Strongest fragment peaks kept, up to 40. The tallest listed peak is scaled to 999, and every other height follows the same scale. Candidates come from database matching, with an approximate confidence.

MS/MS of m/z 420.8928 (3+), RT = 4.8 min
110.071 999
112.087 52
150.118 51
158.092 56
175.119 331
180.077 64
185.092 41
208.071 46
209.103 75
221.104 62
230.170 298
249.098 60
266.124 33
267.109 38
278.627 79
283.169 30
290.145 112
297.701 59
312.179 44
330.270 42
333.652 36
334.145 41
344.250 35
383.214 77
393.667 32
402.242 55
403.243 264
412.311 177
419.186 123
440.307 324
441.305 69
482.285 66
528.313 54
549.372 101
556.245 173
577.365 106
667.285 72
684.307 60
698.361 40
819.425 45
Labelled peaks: 110.071 -> immonium H; 112.087 -> immonium R-NH3; 158.092 -> y1-NH3; 175.119 -> y1; 230.170 -> tag ion; 249.098 -> internal HE-H2O; 266.124 -> internal HQ; 267.109 -> internal HE; 278.627 -> y4++; 290.145 -> y2; 333.652 -> y5-H2O++; 334.145 -> y5-NH3++; 412.311 -> a2; 419.186 -> y3; 440.307 -> b2; 549.372 -> a3; 556.245 -> y4; 577.365 -> b3; 667.285 -> y5-NH3; 684.307 -> y5
Matches:
1. [TMT6plex]-PIHQHEDR: 0.99
Molecular formula: C51[13C]4H86N17[15N]O16
Monoisotopic mass: 1259.6574 Da
Bond coverage: 6 of 7
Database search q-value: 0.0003
Source protein: Ephrin-A1 (EFNA1, P20827)
Observed mass: 1259.657 Da
Order not shown by the fragments: P1-I2

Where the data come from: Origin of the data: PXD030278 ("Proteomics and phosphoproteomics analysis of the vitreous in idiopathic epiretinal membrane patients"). The origin of the sample is Homo sapiens. Proteins were subjected to digestion with trypsin. MS2 spectra: HCD, acquired on Orbitrap Exploris 480.